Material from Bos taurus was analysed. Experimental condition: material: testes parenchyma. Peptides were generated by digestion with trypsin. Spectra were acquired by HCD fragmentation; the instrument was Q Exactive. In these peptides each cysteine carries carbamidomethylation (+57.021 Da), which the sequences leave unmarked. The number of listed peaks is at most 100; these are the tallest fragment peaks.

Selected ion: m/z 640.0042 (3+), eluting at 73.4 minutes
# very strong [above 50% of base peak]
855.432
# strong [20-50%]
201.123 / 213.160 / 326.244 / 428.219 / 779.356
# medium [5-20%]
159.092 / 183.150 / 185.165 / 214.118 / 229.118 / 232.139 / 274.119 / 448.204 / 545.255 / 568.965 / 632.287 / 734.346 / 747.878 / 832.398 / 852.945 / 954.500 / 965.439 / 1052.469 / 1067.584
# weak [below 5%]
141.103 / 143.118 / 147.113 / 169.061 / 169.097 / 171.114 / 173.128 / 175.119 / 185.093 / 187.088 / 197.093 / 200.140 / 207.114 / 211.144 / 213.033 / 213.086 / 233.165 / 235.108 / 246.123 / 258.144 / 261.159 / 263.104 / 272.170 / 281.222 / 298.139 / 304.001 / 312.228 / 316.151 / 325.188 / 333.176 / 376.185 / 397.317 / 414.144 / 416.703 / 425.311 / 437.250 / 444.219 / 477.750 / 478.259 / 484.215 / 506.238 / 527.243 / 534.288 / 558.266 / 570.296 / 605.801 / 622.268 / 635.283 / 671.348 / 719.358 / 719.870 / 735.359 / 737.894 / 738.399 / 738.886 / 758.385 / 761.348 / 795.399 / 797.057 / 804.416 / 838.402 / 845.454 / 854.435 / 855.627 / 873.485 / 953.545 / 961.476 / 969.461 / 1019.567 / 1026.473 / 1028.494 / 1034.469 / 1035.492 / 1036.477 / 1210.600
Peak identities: no ion series assigned
Peptide candidates: unknown